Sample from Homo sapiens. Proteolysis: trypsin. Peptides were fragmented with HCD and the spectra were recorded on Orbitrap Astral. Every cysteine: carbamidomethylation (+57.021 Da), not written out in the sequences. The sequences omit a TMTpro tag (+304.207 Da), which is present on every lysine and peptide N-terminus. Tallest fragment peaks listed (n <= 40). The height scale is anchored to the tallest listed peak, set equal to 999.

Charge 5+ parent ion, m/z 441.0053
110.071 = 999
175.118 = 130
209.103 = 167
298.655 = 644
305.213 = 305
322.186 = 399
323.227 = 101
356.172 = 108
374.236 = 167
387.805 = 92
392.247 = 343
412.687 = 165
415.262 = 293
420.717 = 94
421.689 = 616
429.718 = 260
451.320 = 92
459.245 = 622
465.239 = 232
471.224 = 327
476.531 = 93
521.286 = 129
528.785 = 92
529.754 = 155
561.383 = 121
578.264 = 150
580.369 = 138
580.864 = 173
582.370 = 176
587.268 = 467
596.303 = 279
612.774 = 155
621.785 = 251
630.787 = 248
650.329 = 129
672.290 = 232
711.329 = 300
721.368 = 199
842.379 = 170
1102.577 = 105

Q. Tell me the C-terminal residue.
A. Arginine (R).

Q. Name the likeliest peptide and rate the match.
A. SEEAHAEDSVMDHHFR
Probability correct: 0.99

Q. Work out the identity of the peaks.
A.
110.071  H immonium
175.118  y1+
209.103  internal AH
298.655  y4++
305.213  intact tag
322.186  y2+
356.172  y5++
392.247  b1+
412.687  y6-H2O++
420.717  b5-H2O++
421.689  y6++
429.718  b5++
459.245  y3+
465.239  b6++
471.224  y7++
521.286  b2+
529.754  b7++
578.264  b8-H2O++
587.268  b8++
596.303  y4+
621.785  b9-H2O++
630.787  b9++
650.329  b3+
672.290  y11++
711.329  y5+
721.368  b4+
842.379  y6+

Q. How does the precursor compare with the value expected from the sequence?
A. The error is -1.2 ppm, given a calculated m/z of 441.0058.

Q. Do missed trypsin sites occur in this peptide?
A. No, none.

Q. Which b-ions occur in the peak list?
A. b1, b2, b3, b4, b5, b6, b7, b8 and b9.